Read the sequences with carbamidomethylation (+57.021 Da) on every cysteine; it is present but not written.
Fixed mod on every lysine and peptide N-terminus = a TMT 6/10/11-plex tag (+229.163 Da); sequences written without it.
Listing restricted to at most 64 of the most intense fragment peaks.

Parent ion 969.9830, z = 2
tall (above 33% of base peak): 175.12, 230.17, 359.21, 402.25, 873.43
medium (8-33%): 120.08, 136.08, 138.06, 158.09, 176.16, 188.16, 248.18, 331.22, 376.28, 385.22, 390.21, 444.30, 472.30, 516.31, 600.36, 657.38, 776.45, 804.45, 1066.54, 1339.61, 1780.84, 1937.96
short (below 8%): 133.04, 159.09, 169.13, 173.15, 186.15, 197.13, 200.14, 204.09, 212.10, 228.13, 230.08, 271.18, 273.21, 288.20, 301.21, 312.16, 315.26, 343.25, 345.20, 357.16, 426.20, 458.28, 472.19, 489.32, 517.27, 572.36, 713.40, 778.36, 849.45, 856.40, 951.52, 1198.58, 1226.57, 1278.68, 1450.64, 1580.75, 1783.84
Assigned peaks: 230.17: intact tag, 359.21: b1, 402.25: y3, 873.43: y7, 175.12: y1, 331.22: a1, 120.08: imm. F, 472.30: b2, 1066.54: b7, 600.36: b3, 657.38: b4, 804.45: b5, 444.30: a2, 776.45: a5, 158.09: y1-NH3, 385.22: y3-NH3, 1339.61: y11, 713.40: y6, 312.16: PVD internal, 133.04: imm. C(cam), 169.13: PV-CO internal, 1226.57: b8, 288.20: y2, 572.36: a3, 856.40: y7-NH3, 951.52: b6, 1580.75: y13, 200.14: NL-CO internal, 271.18: y2-NH3, 1198.58: a8, 517.27: y4, 1450.64: y12-NH3, 230.08: DN internal, 357.16: CPV internal, 426.20: PVDN internal, 228.13: NL internal, 472.19: DCPV internal, 197.13: PV internal
Best hit: EIQGFFDCPVDNLR
Assignment confidence: very high
Elemental formula: C83[13C]4H132N21[15N]O26S; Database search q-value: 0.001; Neutral mass: 1937.951 Da; Stretches of unproven order: P9-V10

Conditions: Recorded for this sample: organism: Eulimnogammarus cyaneus; material: whole body; mixed conditions: heat shock (24.6 °C, 24 h), control 6 °C before and after exposition, pooled reference. enzyme=trypsin. The experiment used Q Exactive as its mass spectrometer. The software merged each recognised isotope cluster into one peak at charge 1.